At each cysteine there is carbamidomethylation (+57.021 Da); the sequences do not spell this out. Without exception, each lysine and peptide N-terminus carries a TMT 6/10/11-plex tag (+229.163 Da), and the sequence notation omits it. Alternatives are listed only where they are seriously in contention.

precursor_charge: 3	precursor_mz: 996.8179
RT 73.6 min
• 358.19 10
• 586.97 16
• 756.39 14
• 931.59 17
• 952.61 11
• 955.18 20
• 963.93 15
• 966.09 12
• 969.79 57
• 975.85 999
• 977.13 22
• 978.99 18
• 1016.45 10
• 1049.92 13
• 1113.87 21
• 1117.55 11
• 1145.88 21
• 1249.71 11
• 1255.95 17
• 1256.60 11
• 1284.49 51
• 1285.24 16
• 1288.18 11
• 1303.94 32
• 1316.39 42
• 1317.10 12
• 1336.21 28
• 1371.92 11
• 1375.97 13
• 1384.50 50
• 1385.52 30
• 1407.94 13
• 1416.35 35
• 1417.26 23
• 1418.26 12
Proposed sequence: no confident match
Precursor neutral mass: 2987.432 Da

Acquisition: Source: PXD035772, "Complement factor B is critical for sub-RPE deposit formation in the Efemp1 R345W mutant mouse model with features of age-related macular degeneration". The sample comes from Mus musculus. Digested with trypsin. Acquisition: CID on Orbitrap Fusion Lumos. MS2 resolution: low (0.5 m/z tolerance).